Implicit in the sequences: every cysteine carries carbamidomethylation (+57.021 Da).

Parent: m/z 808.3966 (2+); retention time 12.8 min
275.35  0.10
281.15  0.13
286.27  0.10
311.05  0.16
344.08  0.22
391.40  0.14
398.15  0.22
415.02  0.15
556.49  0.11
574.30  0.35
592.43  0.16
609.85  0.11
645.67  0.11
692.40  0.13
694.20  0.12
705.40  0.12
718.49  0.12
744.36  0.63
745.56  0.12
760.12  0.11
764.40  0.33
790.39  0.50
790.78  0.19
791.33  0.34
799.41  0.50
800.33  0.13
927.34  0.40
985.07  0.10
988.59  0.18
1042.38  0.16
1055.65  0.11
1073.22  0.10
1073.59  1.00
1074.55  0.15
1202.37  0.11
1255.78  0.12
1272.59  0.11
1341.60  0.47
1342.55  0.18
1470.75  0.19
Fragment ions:
275.35: y2
574.30: y5
1073.59: y10
1272.59: y12
344.08: b3
415.02: b4
927.34: b9
1042.38: b10
1341.60: b13
592.43: y11-H2O²⁺
398.15: b4-NH3
799.41: precursor-H2O²⁺
1074.55: y10+i
1342.55: b13+i
Possible sequences:
  SQQAKPGDDDLADKK (confidence 0.99)
Modified residues: none
Theoretical neutral mass: 1614.7849 Da
Explained intensity: 47%
Backbone bonds with an ion: 6 of 14
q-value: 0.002
Protein: Glycylpeptide N-tetradecanoyltransferase (AB1Y20_011640, A0AB34IHR2)
Protein's organism: Prymnesium parvum
Residues whose order the peaks leave open: S1-Q3, P6-D9, L11-D13

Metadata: The sample was taken from Prymnesium parvum. Experimental condition: strain: 12B1; material: lyophilized cell pellet; extract: tryptic peptides (urea/SDS lysate). The protease here was trypsin. Precursors were fragmented using CID; instrument: Orbitrap Fusion. Expect fragment mass errors of up to 0.5 m/z.